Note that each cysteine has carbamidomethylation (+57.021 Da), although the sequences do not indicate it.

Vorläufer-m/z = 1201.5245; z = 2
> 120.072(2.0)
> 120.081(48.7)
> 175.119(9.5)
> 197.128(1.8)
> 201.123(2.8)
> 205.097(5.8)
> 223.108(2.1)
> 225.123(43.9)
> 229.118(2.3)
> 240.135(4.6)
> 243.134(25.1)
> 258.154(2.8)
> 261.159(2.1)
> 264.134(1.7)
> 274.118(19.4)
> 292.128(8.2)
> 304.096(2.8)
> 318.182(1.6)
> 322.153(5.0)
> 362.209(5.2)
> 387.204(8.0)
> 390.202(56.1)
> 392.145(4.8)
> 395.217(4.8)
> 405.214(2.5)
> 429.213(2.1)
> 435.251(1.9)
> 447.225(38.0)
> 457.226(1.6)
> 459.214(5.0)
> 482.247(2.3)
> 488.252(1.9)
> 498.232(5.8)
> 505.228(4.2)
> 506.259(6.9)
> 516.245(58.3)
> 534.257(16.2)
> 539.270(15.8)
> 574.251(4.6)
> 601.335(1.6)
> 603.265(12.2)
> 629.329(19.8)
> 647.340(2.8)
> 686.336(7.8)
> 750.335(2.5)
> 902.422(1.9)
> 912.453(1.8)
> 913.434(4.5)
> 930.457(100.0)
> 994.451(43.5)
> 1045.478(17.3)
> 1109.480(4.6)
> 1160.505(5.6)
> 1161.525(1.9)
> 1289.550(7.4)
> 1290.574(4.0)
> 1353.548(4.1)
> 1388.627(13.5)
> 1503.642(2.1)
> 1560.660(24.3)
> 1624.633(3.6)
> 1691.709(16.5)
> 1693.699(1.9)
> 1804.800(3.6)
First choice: (ac)-SLFGSLMGDVEDDPFFGSHM(ox)R 99%
PTMs: acetylation on the N-terminus and oxidation on M20; Formula: C105H152N26O35S2; Mass error: -0.4 ppm; Backbone bonds with an ion: 13 of 20; Observed mass: 2401.034 Da
Peak assignments: 120.081 is immonium F; 175.119 is y1; 201.123 is int. SL; 205.097 is int. FG; 225.123 is b2-18; 229.118 is int. VE; 243.134 is b2; 258.154 is y2-64; 261.159 is int. LF; 274.118 is int. FGS-18; 292.128 is int. FGS; 304.096 is int. MGD; 318.182 is int. LFG; 322.153 is y2; 362.209 is a3; 390.202 is b3; 395.217 is y3-64; 405.214 is int. LFGS; 429.213 is b4-18; 447.225 is b4; 459.214 is y3; 482.247 is y4-64; 506.259 is a5; 516.245 is b5-18; 534.257 is b5; 539.270 is y5-64; 603.265 is y5; 629.329 is b6-18; 647.340 is b6; 686.336 is y6-64; 750.335 is y6; 930.457 is y8-64; 994.451 is y8; 1045.478 is y9-64; 1109.480 is y9; 1160.505 is y10-64; 1289.550 is y11-64; 1353.548 is y11; 1388.627 is y12-64; 1503.642 is y13-64; 1560.660 is y14-64; 1691.709 is y15-64; 1804.800 is y16-64

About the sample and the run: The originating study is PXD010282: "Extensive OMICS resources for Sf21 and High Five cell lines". Species listed for the study: Spodoptera frugiperda and Trichoplusia ni. Conditions of this sample: strain: Sf21; material: cells; extract: tryptic peptides, high pH reversed-phase prefractionated; method: MaxQuant Andromeda peak list, HCD FTMS. The proteins underwent trypsin digestion. Fragment peaks have been charge-reduced to 1+ wherever their charge could be determined.